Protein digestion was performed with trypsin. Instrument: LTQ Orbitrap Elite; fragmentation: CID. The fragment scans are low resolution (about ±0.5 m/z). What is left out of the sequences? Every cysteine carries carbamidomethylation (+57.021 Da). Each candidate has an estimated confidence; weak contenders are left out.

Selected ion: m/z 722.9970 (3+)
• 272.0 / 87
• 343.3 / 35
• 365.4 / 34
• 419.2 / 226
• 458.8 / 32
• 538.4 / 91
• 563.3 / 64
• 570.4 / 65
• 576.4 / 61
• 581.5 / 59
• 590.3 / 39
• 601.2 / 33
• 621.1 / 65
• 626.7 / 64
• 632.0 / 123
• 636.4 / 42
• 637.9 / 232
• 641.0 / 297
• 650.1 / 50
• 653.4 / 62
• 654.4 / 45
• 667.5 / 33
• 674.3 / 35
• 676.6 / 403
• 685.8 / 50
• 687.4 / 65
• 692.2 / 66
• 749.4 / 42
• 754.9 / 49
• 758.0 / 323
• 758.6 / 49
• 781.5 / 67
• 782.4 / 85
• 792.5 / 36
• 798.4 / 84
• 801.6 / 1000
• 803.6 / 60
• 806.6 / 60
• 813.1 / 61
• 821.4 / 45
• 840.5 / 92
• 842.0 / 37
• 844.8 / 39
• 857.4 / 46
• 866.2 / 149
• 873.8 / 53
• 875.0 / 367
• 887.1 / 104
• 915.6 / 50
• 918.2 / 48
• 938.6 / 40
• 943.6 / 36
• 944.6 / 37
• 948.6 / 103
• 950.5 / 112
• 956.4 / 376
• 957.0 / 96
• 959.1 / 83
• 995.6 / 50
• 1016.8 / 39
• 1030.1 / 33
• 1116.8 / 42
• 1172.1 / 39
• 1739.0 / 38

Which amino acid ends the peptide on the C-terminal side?
Arginine, R.

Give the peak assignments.
538.4 y4, 950.5 y7, 590.3 y9++, 641.0 y10++, 676.6 y11++, 758.0 y12++, 801.6 y13++, 875.0 y14++, 948.6 y15++, 272.0 b2, 419.2 b3, 653.4 b5, 887.1 b7, 915.6 b15++, 632.0 y10-H2O++, 667.5 y11-H2O++, 792.5 y13-H2O++, 798.4 b6-H2O, 842.0 b14-H2O++, 866.2 y14-H2O++ or y14-NH3++

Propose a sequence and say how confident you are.
1. CQ(-nh3)FFSYATQTFHKAEYR (0.90)

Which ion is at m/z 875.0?
m/z 875.0 represents y14++, namely the last 14 residues (FSYATQTFHKAEYR), charge 2+.

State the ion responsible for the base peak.
The ion at m/z 801.6 is y13++, corresponding to the last 13 residues (SYATQTFHKAEYR), charge 2+.

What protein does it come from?
Plasma kallikrein (KLKB1, P03952), residues 147 to 163.